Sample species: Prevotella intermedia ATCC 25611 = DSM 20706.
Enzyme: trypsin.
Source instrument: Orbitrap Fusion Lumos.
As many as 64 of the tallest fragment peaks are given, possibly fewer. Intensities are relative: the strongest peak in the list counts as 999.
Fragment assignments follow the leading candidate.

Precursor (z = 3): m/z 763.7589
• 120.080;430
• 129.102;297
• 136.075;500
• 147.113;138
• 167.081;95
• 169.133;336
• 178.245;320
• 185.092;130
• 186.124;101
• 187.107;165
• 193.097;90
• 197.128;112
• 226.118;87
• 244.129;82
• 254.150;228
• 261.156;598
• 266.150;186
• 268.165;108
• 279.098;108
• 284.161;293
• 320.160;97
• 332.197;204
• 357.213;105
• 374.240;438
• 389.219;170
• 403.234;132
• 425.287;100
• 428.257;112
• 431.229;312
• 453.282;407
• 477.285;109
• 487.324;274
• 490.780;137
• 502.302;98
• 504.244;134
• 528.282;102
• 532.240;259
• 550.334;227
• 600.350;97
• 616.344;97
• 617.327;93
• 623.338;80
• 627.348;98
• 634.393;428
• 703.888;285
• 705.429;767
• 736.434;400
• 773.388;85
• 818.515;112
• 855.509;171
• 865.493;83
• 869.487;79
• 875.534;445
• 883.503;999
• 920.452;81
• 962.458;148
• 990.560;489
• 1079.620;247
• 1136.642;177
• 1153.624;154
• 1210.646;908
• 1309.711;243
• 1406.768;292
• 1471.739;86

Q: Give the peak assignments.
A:
147.113	y1 +K
261.156	y2 +N
374.240	y3 +I
487.324	y4 +I
634.393	y5 +F
705.429	y6 +A
818.515	y7 +I
875.534	y8 +G
990.560	y9 +D
1153.624	y10 +Y
1210.646	y11 +G
1309.711	y12 +V
1406.768	y13 +P
703.888	y13²⁺
186.124	b2 +GK
453.282	b5 +GPI
550.334	b6 +P
736.434	b8 +SV
883.503	b9 +F
490.780	b10²⁺ +P
1079.620	b11 +V
1136.642	b12 +G
129.102	y1-H2O
244.129	y2-NH3
357.213	y3-NH3
226.118	b3-NH3
865.493	b9-H2O
425.287	a5
855.509	a9
167.081	internal PS-H2O
169.133	internal PV-CO
185.092	internal PS
187.107	internal SV
197.128	internal PV
254.150	internal PVG
266.150	internal PSV-H2O
268.165	internal GPI
279.098	internal YD
284.161	internal PSV
320.160	internal VGY
332.197	internal IAF
389.219	internal GIAF
431.229	internal PSVF
528.282	internal PSVFP
532.240	internal PVGYD
627.348	internal PSVFPV
120.080	F immonium
136.075	Y immonium

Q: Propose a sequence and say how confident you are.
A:
1. GKGPIPSVFPVGYDGIAFIINK: very high, 99%

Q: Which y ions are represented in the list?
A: y1, y2, y3, y4, y5, y6, y7, y8, y9, y10, y11, y12 and y13.